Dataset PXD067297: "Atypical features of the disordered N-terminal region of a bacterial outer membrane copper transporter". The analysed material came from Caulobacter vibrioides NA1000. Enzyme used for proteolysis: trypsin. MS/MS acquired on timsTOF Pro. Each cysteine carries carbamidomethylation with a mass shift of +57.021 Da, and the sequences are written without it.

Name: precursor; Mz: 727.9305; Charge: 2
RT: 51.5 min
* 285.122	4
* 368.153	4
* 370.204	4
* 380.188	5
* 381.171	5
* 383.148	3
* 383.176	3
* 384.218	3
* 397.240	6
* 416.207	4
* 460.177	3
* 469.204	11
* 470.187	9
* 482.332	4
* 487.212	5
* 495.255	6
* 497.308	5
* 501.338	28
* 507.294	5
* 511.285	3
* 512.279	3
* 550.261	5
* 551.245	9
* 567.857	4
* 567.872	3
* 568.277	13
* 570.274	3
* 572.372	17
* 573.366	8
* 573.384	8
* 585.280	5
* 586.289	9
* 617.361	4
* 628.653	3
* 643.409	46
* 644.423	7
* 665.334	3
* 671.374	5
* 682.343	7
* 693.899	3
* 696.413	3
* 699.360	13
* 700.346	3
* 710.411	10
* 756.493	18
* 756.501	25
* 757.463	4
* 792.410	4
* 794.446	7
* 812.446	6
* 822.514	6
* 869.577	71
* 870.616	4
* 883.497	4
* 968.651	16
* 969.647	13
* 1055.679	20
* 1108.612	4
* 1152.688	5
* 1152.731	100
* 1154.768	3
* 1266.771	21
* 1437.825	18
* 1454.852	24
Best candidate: TSNPSVLIAAGLLAK [99%]
Formula: C65H115N17O20; Calculated mass: 1453.8504 Da; Error: -2.7 ppm; Explained intensity: 70%; Bonds covered: 9 of 14; Protein match: Aconitate hydratase (acnA, A0A0H3CE29); Protein positions: 439-453; Species: Caulobacter vibrioides; Cleavage: one end was not made by the enzyme; Order not fixed by the main ion series: T1-S2, G11-K15
Fragment matches: 285.122 [b3-H2O], 397.240 [internal PSVL], 469.204 [b5-H2O], 470.187 [b5-NH3], 487.212 [b5], 501.338 [y5], 567.872 [y12-H2O²⁺], 568.277 [b6-H2O], 572.372 [y6], 586.289 [b6], 643.409 [y7], 671.374 [a7], 682.343 [b7-NH3], 699.360 [b7], 756.501 [y8], 794.446 [b8-H2O], 812.446 [b8], 869.577 [y9], 883.497 [b9], 968.651 [y10], 969.647 [y10 M+1], 1055.679 [y11], 1152.731 [y12], 1266.771 [y13], 1454.852 [p]